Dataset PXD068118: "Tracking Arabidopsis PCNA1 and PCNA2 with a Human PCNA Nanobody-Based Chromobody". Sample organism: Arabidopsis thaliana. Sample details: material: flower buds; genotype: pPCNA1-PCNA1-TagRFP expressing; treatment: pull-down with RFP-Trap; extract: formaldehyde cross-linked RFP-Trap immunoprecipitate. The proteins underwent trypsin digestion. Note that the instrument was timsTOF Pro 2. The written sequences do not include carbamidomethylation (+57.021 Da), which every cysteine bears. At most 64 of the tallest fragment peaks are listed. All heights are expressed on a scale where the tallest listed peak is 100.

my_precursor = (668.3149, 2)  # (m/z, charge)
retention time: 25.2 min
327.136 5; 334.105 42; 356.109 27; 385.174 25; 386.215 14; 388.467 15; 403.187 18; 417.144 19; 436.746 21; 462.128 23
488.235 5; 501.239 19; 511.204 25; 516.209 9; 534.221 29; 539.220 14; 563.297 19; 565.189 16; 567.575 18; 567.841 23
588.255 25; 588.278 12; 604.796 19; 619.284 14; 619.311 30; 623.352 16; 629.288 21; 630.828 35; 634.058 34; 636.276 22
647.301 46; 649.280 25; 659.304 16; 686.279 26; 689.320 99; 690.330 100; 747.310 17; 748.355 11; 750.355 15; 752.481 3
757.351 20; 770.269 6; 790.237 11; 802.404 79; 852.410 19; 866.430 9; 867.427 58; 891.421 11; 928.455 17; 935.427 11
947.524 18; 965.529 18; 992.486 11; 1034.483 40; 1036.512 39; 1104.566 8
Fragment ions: 386.215 is y3, 501.239 is y4, 588.278 is y5, 689.320 is y6, 802.404 is y7, 1034.483 is y9, 403.187 is b4, 534.221 is b5, 647.301 is b6, 748.355 is b7, 385.174 is b4-H2O, 516.209 is b5-H2O, 629.288 is b6-H2O, 619.311 is a6, 659.304 is precursor-H2O++
Proposed sequence: SDVTMLTSDNPR
Est. probability: 99%
PTMs: none | Chemical formula: C53H90N16O22S | Calculated monoisotopic mass: 1334.6136 Da | Share of listed intensity explained: 35% | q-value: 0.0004 | Neutral mass: 1334.615 Da | Order taken from the database: S1-V3, N10-R12